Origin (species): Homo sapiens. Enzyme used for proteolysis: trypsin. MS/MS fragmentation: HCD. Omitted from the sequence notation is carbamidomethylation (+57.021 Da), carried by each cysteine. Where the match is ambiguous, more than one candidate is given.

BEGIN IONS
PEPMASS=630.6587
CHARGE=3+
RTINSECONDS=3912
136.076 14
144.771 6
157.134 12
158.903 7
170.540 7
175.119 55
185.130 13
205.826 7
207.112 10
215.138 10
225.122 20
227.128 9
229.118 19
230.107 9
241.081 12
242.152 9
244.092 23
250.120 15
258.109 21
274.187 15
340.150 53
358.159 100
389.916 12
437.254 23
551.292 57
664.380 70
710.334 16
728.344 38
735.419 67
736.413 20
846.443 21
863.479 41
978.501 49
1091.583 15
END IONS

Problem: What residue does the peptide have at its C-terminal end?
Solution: Arginine (R)

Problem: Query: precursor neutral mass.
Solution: Using (m/z − 1.00728) × 3, the mass is 1888.954 Da.

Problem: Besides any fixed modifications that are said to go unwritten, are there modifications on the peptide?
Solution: Yes, this peptide has acetylation on the N-terminus.

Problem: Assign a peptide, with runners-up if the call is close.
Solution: [Acetyl]-LSDLQEALDQALNYVR
Confidence: 99%

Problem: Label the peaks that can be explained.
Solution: 136.076 Imm-Y; 157.134 internal AL-CO; 175.119 y1; 185.130 internal AL; 215.138 a2; 225.122 b2-H2O; 229.118 internal DL; 242.152 internal LQ; 244.092 internal DQ; 258.109 internal QE; 274.187 y2; 340.150 b3-H2O; 358.159 b3; 437.254 y3; 551.292 y4; 664.380 y5; 710.334 b6-H2O; 728.344 b6; 735.419 y6; 846.443 y7-NH3; 863.479 y7; 978.501 y8; 1091.583 y9

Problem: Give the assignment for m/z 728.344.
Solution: The signal at m/z 728.344 is annotated b6: the first 6 residues (LSDLQE), charge 1+.

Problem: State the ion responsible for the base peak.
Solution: m/z 358.159 is b3: the first 3 residues (LSD), charge 1+.

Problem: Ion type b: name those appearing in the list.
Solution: b3 and b6.

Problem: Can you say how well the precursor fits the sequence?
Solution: The m/z should be 630.6583 in theory, so the error is +0.6 ppm.